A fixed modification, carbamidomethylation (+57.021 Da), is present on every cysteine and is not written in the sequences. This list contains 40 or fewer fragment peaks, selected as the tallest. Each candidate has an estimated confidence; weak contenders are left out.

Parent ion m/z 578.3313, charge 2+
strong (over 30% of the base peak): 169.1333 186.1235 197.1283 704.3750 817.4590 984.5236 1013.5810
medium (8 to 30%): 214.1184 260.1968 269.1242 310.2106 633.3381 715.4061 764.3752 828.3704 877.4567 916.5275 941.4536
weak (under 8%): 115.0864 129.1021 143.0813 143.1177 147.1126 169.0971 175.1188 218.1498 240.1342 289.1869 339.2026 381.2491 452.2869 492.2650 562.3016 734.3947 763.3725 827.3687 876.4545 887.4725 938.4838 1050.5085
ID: AAPVLAACIAAK [firm, 99%]
Modifications: only the fixed ones
Monoisotopic mass: 1154.6482 Da
Precursor mass error: -0.1 ppm
Explained intensity: 63%
Cleavages seen: 9 of 11
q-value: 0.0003
Neutral mass: 1154.648 Da
Order not shown by the fragments: C8-I9
Fragment matches: 115.0864 [a2], 129.1021 [y1-H2O], 143.0813 [b2], 147.1126 [y1], 169.0971 [int AP], 169.1333 [int PV-CO], 197.1283 [int PV], 218.1498 [y2], 240.1342 [b3], 289.1869 [y3], 310.2106 [int PVL], 339.2026 [b4], 381.2491 [int APVL], 452.2869 [b5], 562.3016 [y5], 633.3381 [y6], 704.3750 [y7], 817.4590 [y8], 916.5275 [y9], 1013.5810 [y10]

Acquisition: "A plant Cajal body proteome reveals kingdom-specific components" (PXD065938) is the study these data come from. Derived from Nicotiana benthamiana. The protease here was trypsin. Fragment peaks have been charge-reduced to 1+ wherever their charge could be determined.